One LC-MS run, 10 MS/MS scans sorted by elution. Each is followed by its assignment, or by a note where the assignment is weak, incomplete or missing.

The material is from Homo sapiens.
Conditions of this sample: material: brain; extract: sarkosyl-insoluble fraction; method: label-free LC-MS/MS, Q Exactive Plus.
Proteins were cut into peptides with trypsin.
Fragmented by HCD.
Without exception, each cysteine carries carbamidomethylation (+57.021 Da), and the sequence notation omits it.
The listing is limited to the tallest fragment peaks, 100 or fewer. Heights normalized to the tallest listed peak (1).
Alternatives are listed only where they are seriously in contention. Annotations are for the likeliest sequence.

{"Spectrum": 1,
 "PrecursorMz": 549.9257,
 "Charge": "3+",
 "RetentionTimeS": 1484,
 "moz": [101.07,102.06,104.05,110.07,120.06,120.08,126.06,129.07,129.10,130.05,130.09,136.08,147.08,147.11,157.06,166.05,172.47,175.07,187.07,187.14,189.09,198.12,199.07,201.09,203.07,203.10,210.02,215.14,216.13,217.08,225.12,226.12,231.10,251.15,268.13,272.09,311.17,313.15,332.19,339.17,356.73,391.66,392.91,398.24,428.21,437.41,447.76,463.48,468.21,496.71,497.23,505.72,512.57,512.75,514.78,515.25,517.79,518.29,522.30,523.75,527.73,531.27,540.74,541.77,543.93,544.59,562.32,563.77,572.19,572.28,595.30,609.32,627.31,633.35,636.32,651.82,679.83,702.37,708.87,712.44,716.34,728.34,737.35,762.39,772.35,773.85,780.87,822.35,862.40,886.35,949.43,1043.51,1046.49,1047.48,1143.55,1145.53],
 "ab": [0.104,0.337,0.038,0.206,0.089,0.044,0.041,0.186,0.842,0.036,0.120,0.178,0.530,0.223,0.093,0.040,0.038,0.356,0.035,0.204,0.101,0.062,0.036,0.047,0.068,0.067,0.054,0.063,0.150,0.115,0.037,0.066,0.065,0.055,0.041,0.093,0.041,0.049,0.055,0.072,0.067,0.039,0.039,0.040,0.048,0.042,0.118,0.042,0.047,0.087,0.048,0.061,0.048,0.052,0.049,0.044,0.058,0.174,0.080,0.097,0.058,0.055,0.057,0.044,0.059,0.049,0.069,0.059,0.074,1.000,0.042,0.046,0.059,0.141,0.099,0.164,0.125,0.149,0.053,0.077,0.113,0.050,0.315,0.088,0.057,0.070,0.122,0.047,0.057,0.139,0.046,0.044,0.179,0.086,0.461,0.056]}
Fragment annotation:
- 102.06: y1-H2O
- 120.06: y1
- 147.08: a2
- 157.06: b2-H2O
- 175.07: b2
- 189.09: int(SE-CO)
- 198.12: int(SK-H2O)
- 199.07: int(SE-H2O)
- 203.07: int(SD)
- 215.14: y2-H2O
- 216.13: int(SK)
- 217.08: int(SE)
- 272.09: b3-H2O
- 428.21: int(DSKP)
- 515.25: y9-NH3++
- 523.75: y9++
- 543.93: parent-H2O+++
- 563.77: y10-NH3++
- 572.28: y10++
- 627.31: y11-H2O++
- 636.32: y11++
- 679.83: y12++
- 702.37: y6
- 728.34: y13-H2O++
- 737.35: y13++
- 772.35: y14-NH3++
- 780.87: y14++
- 862.40: y7
- 949.43: y8
- 1046.49: y9
- 1143.55: y10
Peptide candidates:
1) SSDSKPPSCSERPLT 0.99
Cleavages seen: 10 of 14; Measured neutral mass: 1646.755 Da; Specificity: one end was not made by the enzyme

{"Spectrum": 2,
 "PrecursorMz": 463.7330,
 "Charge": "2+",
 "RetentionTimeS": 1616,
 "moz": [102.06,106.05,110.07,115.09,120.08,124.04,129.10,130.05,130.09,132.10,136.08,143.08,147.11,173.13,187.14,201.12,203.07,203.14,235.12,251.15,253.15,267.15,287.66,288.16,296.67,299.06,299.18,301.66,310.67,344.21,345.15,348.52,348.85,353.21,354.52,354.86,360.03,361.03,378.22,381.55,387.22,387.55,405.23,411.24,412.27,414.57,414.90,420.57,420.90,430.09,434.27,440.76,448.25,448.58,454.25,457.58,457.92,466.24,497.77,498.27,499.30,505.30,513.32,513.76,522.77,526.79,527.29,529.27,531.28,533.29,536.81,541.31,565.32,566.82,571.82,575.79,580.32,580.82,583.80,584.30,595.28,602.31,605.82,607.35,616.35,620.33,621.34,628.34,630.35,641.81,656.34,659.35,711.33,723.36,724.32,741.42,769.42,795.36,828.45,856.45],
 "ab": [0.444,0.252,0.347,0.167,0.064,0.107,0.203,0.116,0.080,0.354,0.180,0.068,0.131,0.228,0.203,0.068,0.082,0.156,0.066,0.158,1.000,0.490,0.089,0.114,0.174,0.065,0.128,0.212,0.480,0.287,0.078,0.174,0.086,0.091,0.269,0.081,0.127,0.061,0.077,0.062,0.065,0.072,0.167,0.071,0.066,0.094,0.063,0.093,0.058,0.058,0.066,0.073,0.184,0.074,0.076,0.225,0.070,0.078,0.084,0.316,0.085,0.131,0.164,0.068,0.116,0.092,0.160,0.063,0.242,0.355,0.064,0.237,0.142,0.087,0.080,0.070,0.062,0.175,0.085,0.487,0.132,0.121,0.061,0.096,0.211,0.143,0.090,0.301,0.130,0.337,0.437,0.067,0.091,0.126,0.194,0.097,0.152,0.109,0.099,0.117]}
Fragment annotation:
- 102.06: E immonium
- 110.07: H immonium
- 132.10: y1
- 203.14: y2
- 251.15: b2
- 466.24: b4
- 595.28: b5
- 724.32: b6
- 795.36: b7
Peptide candidates:
1) IHSQEEAL 0.65
Measured neutral mass: 925.451 Da

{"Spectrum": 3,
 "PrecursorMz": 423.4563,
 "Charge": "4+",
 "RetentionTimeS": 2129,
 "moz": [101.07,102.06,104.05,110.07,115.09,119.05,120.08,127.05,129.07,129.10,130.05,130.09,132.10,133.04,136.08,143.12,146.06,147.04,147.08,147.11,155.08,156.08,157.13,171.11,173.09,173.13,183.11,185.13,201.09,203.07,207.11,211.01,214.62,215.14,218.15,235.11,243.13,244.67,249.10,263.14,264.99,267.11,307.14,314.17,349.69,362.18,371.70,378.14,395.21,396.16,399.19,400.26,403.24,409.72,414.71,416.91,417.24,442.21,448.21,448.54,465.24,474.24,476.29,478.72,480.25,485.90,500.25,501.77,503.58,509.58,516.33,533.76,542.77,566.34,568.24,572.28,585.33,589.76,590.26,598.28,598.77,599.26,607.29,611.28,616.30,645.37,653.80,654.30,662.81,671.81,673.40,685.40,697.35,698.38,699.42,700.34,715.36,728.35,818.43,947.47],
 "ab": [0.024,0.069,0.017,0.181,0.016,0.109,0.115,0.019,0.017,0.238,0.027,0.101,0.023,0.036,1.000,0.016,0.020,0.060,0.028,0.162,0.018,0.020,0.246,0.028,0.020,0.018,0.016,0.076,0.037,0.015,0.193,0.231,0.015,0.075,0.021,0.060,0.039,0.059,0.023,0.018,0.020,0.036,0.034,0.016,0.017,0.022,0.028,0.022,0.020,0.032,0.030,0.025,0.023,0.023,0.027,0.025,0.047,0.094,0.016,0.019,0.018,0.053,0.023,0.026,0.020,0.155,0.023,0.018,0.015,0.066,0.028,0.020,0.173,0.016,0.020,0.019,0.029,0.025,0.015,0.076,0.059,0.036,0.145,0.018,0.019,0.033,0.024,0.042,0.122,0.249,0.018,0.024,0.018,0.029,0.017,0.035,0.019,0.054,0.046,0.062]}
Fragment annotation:
- 101.07: Q immonium
- 102.06: E immonium
- 110.07: H immonium
- 129.10: y1-H2O
- 130.09: y1-NH3
- 133.04: C(cam) immonium
- 136.08: Y immonium
- 147.11: y1
- 157.13: int(AL-CO)
- 185.13: int(AL)
- 207.11: a2
- 215.14: int(LE-CO)
- 235.11: b2
- 243.13: int(LE)
- 249.10: int(EH-H2O)
- 267.11: int(EH)
- 307.14: y2
- 314.17: int(ALE)
- 362.18: y8+++
- 409.72: y6++
- 448.21: y10+++
- 448.54: y10+++ 13C
- 465.24: y7-H2O++
- 474.24: y7++
- 485.90: y11+++
- 509.58: y12+++
- 533.76: y8-H2O++
- 542.77: y8++
- 598.28: y9-H2O++
- 598.77: y9-NH3++
- 607.29: y9++
- 662.81: y10-H2O++
- 671.81: y10++
- 728.35: y11++
- 818.43: y6
- 947.47: y7
Peptide candidates:
1) YALEEHENQRLCK at M+1 0.99
Cleavages seen: 9 of 12; Measured neutral mass: 1689.796 Da (M+1 peak)

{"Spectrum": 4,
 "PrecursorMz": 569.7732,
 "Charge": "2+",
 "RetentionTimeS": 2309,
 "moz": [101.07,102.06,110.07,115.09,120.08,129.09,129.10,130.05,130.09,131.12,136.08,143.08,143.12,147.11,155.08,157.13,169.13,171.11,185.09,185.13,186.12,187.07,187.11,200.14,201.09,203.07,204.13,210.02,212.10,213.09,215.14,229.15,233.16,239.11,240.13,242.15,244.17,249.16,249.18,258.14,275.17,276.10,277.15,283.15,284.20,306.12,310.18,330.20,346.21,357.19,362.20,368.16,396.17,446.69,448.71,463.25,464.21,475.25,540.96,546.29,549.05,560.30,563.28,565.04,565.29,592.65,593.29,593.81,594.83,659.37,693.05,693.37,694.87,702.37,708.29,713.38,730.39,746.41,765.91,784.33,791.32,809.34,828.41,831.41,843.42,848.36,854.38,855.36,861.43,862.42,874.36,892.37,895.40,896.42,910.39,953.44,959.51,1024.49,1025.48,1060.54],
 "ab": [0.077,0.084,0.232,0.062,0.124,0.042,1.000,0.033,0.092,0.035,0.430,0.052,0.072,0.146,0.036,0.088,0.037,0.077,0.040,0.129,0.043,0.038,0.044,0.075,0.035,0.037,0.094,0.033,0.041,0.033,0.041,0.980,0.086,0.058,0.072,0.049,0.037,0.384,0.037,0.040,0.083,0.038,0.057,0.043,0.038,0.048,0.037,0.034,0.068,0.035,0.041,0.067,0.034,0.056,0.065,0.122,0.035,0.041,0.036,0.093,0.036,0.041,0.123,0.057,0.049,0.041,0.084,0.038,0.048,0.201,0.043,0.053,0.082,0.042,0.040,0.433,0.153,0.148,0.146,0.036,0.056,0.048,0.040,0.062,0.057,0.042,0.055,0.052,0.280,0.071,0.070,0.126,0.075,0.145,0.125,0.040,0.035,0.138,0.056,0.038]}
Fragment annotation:
- 102.06: E immonium
- 110.07: H immonium
- 229.15: y2
- 239.11: b2
- 330.20: y3
- 368.16: b3
- 396.17: b7-H2O++
- 446.69: b8-H2O++
- 560.30: y5
- 708.29: b6
- 791.32: b7-H2O
- 809.34: b7
- 892.37: b8-H2O
- 910.39: b8
Peptide candidates:
1) HTEPNETTPL 0.99
Cleavages seen: 6 of 9; Measured neutral mass: 1137.532 Da; Specificity: one end was not made by the enzyme

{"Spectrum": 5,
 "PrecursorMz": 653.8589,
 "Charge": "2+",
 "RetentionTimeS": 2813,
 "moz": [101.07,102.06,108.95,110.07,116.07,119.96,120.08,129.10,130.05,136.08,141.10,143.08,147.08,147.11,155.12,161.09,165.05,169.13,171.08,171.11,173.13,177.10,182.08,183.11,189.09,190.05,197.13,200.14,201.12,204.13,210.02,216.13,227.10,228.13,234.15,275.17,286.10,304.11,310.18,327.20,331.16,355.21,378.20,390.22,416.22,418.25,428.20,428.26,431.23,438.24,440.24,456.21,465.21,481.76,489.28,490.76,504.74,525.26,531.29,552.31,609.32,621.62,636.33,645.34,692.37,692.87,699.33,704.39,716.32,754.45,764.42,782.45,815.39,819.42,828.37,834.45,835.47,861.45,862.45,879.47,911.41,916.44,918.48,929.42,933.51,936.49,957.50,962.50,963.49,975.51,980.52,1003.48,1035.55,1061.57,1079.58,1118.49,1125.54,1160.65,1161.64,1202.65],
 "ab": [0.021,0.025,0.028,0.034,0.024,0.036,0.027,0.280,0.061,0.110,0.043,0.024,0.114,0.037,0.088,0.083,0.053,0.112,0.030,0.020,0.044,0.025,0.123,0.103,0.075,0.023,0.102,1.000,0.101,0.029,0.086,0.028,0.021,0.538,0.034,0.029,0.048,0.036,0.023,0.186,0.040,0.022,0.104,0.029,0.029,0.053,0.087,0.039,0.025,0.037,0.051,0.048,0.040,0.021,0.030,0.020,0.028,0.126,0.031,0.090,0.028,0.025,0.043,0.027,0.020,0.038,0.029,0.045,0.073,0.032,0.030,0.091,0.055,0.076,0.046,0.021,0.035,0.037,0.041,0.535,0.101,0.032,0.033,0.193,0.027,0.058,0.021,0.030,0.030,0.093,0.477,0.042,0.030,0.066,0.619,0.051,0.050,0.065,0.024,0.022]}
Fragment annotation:
- 101.07: Q immonium
- 130.05: y1-NH3
- 147.08: y1
- 173.13: int(VT-CO)
- 183.11: int(VT-H2O)
- 200.14: a2
- 201.12: int(VT)
- 228.13: b2
- 310.18: b3-NH3
- 327.20: b3
- 331.16: y3
- 355.21: int(TPR)
- 431.23: y8-H2O++
- 440.24: y8++
- 481.76: y9-H2O++
- 490.76: y9++
- 525.26: y5
- 531.29: y10-H2O++
- 645.34: parent-NH3++
- 754.45: a7
- 782.45: b7
- 861.45: y8-H2O
- 862.45: y8-NH3
- 879.47: y8
- 962.50: y9-H2O
- 963.49: y9-NH3
- 980.52: y9
- 1061.57: y10-H2O
- 1079.58: y10
- 1160.65: b11
Peptide candidates:
1) NIVTPRTPPPSQ 0.98
Cleavages seen: 6 of 11; Measured neutral mass: 1305.703 Da; Specificity: one end was not made by the enzyme

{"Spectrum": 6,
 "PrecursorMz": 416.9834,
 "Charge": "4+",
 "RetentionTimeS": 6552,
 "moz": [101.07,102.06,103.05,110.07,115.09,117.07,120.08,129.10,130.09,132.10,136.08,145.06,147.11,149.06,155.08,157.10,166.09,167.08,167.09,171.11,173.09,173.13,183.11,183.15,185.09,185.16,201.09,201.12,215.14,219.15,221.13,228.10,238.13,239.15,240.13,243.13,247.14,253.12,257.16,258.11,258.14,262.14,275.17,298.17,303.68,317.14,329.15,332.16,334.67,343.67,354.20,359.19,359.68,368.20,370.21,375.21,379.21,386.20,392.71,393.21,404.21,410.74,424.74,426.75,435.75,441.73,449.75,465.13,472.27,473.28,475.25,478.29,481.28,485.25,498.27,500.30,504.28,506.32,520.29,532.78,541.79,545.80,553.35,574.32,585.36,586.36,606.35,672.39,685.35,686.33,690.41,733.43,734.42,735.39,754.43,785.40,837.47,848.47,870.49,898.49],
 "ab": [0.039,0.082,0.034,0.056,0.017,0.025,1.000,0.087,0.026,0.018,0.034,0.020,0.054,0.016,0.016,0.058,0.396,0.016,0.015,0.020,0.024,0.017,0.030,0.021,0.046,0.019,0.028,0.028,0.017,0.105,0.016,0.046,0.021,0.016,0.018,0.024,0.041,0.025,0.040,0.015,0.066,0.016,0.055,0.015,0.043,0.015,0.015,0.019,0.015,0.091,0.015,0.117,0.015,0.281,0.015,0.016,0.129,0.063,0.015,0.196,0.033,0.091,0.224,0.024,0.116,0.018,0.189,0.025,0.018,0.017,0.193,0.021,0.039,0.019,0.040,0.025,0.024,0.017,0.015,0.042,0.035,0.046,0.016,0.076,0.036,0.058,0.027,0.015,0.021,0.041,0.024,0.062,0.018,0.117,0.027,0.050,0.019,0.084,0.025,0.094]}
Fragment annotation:
- 101.07: Q immonium
- 102.06: E immonium
- 110.07: H immonium
- 129.10: y1-H2O
- 130.09: y1-NH3
- 147.11: y1
- 238.13: y4++
- 257.16: y2-H2O
- 258.14: y2-NH3
- 275.17: y2
- 303.68: b5++
- 343.67: y6-NH3++
- 359.19: b6-H2O++
- 359.68: b6-NH3++
- 368.20: b6++
- 379.21: int(HLQ)
- 386.20: y3-H2O
- 404.21: y3
- 424.74: b7++
- 472.27: b8-H2O++
- 475.25: y4
- 478.29: b4
- 481.28: b8++
- 545.80: b9++
- 574.32: y5
- 606.35: b5
- 685.35: y6-H2O
- 686.33: y6-NH3
- 735.39: b6
- 848.47: b7
Peptide candidates:
1) ARHLQELLEVAEQK at M+1 0.99
Cleavages seen: 10 of 13; Measured neutral mass: 1663.904 Da (M+1 peak)

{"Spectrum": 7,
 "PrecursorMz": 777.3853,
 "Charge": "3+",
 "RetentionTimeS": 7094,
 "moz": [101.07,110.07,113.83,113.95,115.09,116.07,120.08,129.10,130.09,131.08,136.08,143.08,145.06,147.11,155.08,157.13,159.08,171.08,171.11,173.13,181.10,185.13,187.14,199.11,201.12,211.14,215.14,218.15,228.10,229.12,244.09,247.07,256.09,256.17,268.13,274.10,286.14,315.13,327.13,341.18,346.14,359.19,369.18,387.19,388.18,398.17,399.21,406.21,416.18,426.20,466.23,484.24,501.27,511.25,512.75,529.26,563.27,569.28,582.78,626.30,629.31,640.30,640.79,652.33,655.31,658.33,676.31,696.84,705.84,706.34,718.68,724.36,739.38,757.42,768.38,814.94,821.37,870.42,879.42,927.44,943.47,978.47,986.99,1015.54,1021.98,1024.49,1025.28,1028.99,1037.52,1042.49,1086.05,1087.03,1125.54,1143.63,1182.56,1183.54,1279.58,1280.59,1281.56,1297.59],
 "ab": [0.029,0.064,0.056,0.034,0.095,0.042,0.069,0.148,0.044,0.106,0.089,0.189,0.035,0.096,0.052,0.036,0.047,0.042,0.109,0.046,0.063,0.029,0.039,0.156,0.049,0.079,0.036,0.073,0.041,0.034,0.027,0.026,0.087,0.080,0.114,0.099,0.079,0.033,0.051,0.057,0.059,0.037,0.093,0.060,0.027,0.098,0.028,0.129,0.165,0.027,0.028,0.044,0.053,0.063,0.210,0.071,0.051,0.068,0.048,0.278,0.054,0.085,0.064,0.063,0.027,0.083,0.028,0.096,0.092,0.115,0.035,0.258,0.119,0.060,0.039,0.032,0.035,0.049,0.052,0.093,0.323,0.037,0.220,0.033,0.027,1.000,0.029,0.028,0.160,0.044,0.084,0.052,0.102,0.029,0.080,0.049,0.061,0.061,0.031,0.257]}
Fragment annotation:
- 101.07: Q immonium
- 129.10: y1-H2O
- 130.09: y1-NH3
- 131.08: a2
- 147.11: y1
- 159.08: b2
- 426.20: b5-H2O
- 724.36: y18+++
- 757.42: y12++
- 814.94: y13++
- 943.47: y15++
- 978.47: y16-NH3++
- 986.99: y16++
- 1015.54: y8
- 1028.99: y17-NH3++
- 1037.52: y17++
- 1086.05: y18++
- 1143.63: y9
- 1297.59: b12-NH3
Peptide candidates:
1) SAPTSPCDQEIKELENNIRK at M+1 0.90
Cleavages seen: 9 of 19; Measured neutral mass: 2329.134 Da (M+1 peak)

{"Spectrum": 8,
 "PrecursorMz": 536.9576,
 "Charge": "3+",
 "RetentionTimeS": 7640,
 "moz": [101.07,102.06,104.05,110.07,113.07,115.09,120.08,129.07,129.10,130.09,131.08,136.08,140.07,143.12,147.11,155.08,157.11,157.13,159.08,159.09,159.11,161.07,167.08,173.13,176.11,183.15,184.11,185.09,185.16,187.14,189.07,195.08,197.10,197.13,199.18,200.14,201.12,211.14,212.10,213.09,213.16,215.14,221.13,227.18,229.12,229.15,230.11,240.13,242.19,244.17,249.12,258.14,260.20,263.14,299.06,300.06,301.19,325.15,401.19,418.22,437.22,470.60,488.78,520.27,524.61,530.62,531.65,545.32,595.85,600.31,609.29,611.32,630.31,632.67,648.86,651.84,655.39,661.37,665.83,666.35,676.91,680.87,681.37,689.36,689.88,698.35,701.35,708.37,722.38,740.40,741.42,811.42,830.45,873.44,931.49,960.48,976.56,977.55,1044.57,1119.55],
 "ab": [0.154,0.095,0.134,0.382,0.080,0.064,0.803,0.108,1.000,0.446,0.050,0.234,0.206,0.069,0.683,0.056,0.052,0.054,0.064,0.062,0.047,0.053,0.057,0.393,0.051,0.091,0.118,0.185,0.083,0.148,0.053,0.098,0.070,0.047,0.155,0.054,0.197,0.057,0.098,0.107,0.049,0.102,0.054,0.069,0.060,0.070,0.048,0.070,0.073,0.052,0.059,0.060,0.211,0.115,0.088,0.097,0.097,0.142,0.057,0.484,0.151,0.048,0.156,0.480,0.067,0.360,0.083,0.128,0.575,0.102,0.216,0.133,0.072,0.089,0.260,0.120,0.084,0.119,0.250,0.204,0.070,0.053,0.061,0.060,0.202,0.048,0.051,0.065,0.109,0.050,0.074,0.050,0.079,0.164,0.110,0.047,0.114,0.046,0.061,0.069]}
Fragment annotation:
- 101.07: a1
- 102.06: E immonium
- 104.05: M immonium
- 120.08: F immonium
- 129.10: y1-H2O
- 130.09: y1-NH3
- 147.11: y1
- 187.14: y3++
- 212.10: b2-H2O
- 213.09: b2-NH3
- 230.11: b2
- 242.19: y2-H2O
- 260.20: y2
- 488.78: y8++
- 530.62: parent-H2O+++
- 545.32: y9++
- 595.85: y10++
- 609.29: b11-H2O++
- 661.37: y11++
- 665.83: b12-H2O++
- 680.87: y12-H2O++
- 681.37: y12-NH3++
- 689.88: y12++
- 722.38: b13-H2O++
- 740.40: y13++
- 976.56: y8
Peptide candidates:
1) QTGMTLNERFGILK at M+1 0.99
Cleavages seen: 9 of 13; Measured neutral mass: 1607.851 Da (M+1 peak)

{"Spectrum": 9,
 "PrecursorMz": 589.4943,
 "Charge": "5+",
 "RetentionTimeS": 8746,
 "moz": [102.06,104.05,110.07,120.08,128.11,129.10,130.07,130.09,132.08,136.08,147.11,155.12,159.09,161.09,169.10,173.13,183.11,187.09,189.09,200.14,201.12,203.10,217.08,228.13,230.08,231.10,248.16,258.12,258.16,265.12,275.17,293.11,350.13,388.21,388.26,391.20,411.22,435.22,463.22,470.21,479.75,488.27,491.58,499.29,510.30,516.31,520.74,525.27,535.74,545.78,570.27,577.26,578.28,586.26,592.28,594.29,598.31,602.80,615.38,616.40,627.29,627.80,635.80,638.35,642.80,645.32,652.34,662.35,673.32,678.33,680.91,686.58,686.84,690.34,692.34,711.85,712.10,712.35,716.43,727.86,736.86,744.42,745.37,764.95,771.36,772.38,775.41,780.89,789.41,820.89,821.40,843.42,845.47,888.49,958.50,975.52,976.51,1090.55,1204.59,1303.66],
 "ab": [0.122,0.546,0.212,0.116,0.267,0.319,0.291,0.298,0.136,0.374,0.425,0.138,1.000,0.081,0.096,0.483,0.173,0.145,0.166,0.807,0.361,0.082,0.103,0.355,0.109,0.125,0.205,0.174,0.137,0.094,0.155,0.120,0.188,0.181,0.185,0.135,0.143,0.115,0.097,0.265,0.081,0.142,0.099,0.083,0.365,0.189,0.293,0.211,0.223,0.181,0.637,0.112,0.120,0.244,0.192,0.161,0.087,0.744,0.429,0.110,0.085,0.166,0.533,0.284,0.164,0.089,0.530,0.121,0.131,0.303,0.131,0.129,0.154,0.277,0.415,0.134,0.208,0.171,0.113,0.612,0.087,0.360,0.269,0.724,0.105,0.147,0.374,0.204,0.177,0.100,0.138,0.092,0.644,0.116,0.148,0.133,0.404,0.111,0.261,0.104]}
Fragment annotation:
- 102.06: E immonium
- 104.05: M immonium
- 110.07: H immonium
- 129.10: y1-H2O
- 130.09: y1-NH3
- 136.08: Y immonium
- 147.11: y1
- 159.09: W immonium
- 161.09: int(TS-CO)
- 173.13: a2
- 183.11: b2-H2O
- 189.09: int(TS)
- 200.14: int(NL-CO)
- 201.12: b2
- 217.08: int(SE)
- 228.13: int(NL)
- 230.08: int(ND)
- 248.16: y2
- 258.12: int(AW)
- 265.12: int(YT)
- 388.21: y6++
- 391.20: int(LNY)
- 411.22: y3
- 435.22: y11+++
- 479.75: y8-NH3++
- 488.27: y8++
- 525.27: y4
- 545.78: y9++
- 570.27: b10++
- 594.29: y10-NH3++
- 602.80: y10++
- 635.80: b11++
- 638.35: y5
- 652.34: y11++
- 692.34: b12++
- 727.86: b13++
- 736.86: y12-NH3++
- 745.37: y12++
- 772.38: y13-NH3++
- 775.41: y6
- 780.89: y13++
- 820.89: b14++
- 821.40: b14++ 13C
- 888.49: y7
- 958.50: y8-NH3
- 975.52: y8
- 1090.55: y9
- 1204.59: y10
- 1303.66: y11
Peptide candidates:
1) VTSENLSRHDMLAWVNDSLHLNYTK 0.99
Cleavages seen: 16 of 24; Measured neutral mass: 2942.435 Da; Specificity: one end was not made by the enzyme

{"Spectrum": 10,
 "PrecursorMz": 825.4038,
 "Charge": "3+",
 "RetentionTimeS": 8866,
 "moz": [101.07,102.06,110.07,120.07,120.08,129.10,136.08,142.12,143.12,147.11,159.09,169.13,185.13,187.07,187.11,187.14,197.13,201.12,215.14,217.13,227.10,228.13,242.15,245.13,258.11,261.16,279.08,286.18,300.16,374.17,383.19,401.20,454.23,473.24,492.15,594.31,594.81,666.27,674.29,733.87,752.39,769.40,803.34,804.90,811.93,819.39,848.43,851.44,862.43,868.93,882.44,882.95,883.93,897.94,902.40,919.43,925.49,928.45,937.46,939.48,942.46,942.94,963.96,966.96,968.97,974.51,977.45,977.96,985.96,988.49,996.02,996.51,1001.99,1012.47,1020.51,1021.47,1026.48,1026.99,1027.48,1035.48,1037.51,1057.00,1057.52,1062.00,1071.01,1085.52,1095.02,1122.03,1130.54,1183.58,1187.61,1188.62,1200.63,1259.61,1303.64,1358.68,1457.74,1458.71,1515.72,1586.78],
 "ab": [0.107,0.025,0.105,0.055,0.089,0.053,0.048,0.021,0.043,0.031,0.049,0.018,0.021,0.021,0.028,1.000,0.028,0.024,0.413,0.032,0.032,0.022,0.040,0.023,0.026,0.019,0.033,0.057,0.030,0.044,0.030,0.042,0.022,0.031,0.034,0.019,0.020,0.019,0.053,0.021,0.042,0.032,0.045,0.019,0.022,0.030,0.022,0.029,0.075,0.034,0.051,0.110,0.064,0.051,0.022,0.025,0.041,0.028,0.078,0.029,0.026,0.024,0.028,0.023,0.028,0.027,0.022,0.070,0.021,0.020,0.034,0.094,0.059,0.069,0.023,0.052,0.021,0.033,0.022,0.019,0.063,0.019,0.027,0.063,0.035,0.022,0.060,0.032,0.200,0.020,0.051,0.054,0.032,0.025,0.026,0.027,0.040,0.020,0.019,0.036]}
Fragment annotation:
- 101.07: Q immonium
- 102.06: y1-H2O
- 110.07: H immonium
- 120.07: y1
- 120.08: F immonium
- 185.13: int(LA)
- 187.07: int(AD)
- 187.11: int(SV)
- 187.14: a2
- 197.13: b2-H2O
- 201.12: y2-H2O
- 215.14: b2
- 228.13: int(QV)
- 242.15: int(LQ)
- 258.11: int(ADA)
- 286.18: b3
- 300.16: int(LAD)
- 383.19: b4-H2O
- 401.20: b4
- 454.23: b5-H2O
- 674.29: y6
- 803.34: y7
- 819.39: parent-H2O+++
- 851.44: y15++
- 902.40: y8
- 928.45: y17-H2O++
- 937.46: y17++
- 1001.99: y18++
- 1037.51: y19++
- 1095.02: y20++
- 1122.03: y21-NH3++
- 1130.54: y21++
Peptide candidates:
1) TLADAEGDVFRGLQVVEHACSVT 0.90
Cleavages seen: 10 of 22; Measured neutral mass: 2473.190 Da; Specificity: one end was not made by the enzyme